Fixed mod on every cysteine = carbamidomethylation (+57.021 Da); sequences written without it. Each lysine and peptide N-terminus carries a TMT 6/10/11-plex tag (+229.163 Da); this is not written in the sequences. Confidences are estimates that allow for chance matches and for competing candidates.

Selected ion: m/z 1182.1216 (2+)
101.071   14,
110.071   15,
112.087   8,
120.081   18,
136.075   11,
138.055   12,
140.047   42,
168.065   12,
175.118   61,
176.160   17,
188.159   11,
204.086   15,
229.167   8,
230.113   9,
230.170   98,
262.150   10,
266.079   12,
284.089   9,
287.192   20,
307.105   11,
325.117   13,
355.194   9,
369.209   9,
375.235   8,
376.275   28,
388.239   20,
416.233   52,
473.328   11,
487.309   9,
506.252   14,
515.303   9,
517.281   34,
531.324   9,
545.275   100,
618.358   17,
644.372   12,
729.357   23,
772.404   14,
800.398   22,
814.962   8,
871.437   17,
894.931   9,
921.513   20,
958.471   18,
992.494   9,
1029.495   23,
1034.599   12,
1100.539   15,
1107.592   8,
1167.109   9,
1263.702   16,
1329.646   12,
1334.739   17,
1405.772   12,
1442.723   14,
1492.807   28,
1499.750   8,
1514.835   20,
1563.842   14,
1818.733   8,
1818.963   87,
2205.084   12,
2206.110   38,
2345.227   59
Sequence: GEEPSAASAATQLGFVSGVISR
Match probability: 0.99
Modified residues: only the fixed ones | Chemical formula: C99[13C]4H168N27[15N]O35 | Theoretical neutral mass: 2362.2331 Da | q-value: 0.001 | Precursor neutral mass: 2362.229 Da | Peptide ends: one end was not made by the enzyme | Residues whose order the peaks leave open: P4-S5, T11-Q12, F15-V16, G18-V19
Ion assignments: 101.071 -> immonium Q, 112.087 -> immonium R-NH3, 120.081 -> immonium F, 175.118 -> y1, 230.113 -> int. TQ, 230.170 -> whole tag, 262.150 -> y2, 287.192 -> b1, 375.235 -> y3, 388.239 -> a2, 416.233 -> b2, 517.281 -> a3, 531.324 -> y5, 545.275 -> b3, 618.358 -> y6, 729.357 -> b5, 772.404 -> a6, 800.398 -> b6, 871.437 -> b7, 921.513 -> y9, 958.471 -> b8, 1029.495 -> b9, 1034.599 -> y10, 1100.539 -> b10, 1263.702 -> y12, 1329.646 -> b12, 1334.739 -> y13, 1405.772 -> y14, 1442.723 -> b13, 1492.807 -> y15, 1499.750 -> b14, 1563.842 -> y16, 1818.963 -> y19

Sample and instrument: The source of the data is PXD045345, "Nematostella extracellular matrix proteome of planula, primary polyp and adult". Origin (species): Nematostella vectensis. Sample details: material: decellularized mesoglea (extracellular matrix). Proteins were proteolysed with trypsin. The instrument in this experiment was Q Exactive.